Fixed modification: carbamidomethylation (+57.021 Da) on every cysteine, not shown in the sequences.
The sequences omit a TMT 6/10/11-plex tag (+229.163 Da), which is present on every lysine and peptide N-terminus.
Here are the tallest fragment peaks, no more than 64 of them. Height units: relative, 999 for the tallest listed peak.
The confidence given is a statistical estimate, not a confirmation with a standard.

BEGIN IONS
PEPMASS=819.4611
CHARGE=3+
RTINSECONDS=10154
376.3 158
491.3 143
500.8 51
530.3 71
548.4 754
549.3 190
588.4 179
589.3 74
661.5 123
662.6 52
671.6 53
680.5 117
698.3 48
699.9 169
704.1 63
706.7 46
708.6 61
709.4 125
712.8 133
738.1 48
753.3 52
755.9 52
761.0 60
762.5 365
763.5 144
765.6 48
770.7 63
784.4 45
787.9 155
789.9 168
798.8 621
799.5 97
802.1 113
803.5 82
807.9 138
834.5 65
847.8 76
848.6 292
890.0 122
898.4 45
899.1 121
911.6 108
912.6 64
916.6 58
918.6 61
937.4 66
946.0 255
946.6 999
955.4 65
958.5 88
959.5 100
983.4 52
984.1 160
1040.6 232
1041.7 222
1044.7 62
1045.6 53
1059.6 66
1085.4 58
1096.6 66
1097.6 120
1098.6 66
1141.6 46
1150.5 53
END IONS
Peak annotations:
ion	m/z
y1	376.3
y2	491.3
y3-H2O	530.3
y3	548.4
y3 13C	549.3
b4	588.4
b4 13C	589.3
y4	661.5
y4 13C	662.6
y11++	680.5
y12-H2O++	699.9
b12++	712.8
b13-H2O++	761.0
y5	762.5
y5 13C	763.5
b14++	798.8
b7	911.6
b7 13C	912.6
y7	918.6
b17-H2O++	946.0
b8	1040.6
b9	1097.6
b9 13C	1098.6
Interpretation: GSTLPLLEGPQTDGVTIGDK (confidence 99%)
Theoretical neutral mass: 2455.3576 Da
Bond coverage: 12 of 19

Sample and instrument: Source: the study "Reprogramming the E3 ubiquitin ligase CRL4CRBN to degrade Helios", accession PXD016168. Taxon: Homo sapiens. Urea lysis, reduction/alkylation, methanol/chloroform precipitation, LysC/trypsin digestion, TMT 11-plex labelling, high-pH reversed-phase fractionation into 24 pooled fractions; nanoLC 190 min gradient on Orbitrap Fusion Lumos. Sample conditions: run type: fraction series; strain: Jurkat; material: cells; health: T-cell acute lymphoblastic leukemia cell line; time: 4 hours; tmt channels: vehicle (DMSO) x3, ALV1 1 µM, ALV2 1 µM; fraction: 10. Protease used: trypsin. MS2 spectra: CID, acquired on Orbitrap Fusion Lumos. Fragment tolerance: 0.5 m/z.